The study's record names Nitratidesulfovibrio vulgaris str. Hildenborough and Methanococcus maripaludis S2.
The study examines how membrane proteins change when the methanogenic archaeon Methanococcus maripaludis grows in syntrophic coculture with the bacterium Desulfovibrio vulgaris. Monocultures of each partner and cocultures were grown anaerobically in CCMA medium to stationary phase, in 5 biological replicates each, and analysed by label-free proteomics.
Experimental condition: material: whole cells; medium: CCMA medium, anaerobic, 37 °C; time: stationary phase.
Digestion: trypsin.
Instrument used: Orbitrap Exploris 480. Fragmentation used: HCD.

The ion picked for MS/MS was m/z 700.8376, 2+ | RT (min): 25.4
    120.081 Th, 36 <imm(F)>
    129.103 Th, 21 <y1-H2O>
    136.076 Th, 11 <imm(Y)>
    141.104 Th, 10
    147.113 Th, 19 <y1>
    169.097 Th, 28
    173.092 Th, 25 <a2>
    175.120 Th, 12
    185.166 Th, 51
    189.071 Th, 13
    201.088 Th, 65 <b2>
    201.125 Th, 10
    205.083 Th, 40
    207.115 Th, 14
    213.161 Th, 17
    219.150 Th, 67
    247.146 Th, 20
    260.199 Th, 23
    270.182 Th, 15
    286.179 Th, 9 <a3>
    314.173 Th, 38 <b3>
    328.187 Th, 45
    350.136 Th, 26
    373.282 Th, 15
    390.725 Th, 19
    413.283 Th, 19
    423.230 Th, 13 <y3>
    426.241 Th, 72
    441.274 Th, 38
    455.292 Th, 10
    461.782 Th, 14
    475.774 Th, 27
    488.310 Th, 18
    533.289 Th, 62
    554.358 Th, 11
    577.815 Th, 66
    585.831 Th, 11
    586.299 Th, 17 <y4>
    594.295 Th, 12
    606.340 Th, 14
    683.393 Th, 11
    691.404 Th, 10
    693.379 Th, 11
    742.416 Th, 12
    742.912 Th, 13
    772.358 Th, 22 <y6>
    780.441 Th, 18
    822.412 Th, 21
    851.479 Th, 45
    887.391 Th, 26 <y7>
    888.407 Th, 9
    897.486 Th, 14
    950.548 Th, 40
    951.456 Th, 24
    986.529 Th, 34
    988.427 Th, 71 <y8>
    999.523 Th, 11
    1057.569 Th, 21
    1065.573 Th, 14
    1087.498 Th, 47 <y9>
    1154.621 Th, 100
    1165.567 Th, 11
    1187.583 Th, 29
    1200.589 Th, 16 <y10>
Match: AEIVTDGEYFEK (99%)
Modified residues: none
Formula: C63H93N13O23
Calculated mass: 1399.6507 Da
Error: +7.1 ppm
Share of listed intensity explained: 26%
Backbone bonds with an ion: 8 of 11
Organism: Methanococcus maripaludis
Order taken from the database: A1-E2, G7-E8, F10-E11
Probable second peptide in the scan: AYDVESEGGVAFR (2+), giving 175.12 y1 | 350.14 b3 | 606.34 y6 | 822.41 y8 | 951.46 y9